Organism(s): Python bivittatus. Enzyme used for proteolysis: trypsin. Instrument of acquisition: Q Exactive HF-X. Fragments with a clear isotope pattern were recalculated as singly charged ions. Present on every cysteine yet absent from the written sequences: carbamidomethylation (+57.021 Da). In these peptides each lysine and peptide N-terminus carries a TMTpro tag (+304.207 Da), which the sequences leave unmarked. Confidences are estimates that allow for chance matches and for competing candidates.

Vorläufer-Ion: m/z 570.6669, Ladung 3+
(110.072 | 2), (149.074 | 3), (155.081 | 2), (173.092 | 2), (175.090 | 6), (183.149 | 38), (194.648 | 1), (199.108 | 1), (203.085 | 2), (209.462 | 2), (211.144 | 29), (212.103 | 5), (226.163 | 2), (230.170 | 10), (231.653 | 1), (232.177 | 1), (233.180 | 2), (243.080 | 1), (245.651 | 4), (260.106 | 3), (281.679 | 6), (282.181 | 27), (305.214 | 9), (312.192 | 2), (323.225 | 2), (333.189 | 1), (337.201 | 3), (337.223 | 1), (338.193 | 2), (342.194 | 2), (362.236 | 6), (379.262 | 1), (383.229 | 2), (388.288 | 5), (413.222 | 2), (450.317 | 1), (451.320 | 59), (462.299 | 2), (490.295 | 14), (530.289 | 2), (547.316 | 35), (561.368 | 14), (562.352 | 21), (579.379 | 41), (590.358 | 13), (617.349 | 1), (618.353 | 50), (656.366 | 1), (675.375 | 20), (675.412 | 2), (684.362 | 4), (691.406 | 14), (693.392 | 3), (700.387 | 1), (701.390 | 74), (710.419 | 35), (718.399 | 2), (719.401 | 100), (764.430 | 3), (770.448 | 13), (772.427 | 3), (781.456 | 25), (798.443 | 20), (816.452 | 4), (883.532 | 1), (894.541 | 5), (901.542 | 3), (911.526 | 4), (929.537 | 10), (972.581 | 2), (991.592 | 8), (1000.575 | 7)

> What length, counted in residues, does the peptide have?
Peptide length = 11 residues.

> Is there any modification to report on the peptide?
No reportable modification.

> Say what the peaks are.
451.320 = y(1), 226.163 = y(1)^2, 579.379 = y(2), 710.419 = y(3), 781.456 = y(4), 894.541 = y(5), 991.592 = y(6), 362.236 = b(1), 490.295 = b(2), 547.316 = b(3), 618.353 = b(4), 719.401 = b(5), 816.452 = b(6), 929.537 = b(7), 1000.575 = b(8), 561.368 = y(2)-H2O, 562.352 = y(2)-NH3, 281.679 = y(2)-NH3^2, 693.392 = y(3)-NH3, 764.430 = y(4)-NH3, 530.289 = b(3)-NH3, 701.390 = b(5)-H2O, 798.443 = b(6)-H2O, 911.526 = b(7)-H2O, 462.299 = a(2), 590.358 = a(4), 691.406 = a(5), 901.542 = a(7), 972.581 = a(8), 155.081 = internal-AT-H2O, 173.092 = internal-AT, 175.090 = internal-AM-CO, 183.149 = internal-PL-CO, 199.108 = internal-TP, 203.085 = internal-AM, 211.144 = internal-PL, 260.106 = internal-MQ, 282.181 = internal-PLA, 312.192 = internal-TPL, 383.229 = internal-ATPL, 413.222 = internal-PLAM, 305.214 = whole tag

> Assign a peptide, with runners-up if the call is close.
GQGATPLAMQK (prob. 99%)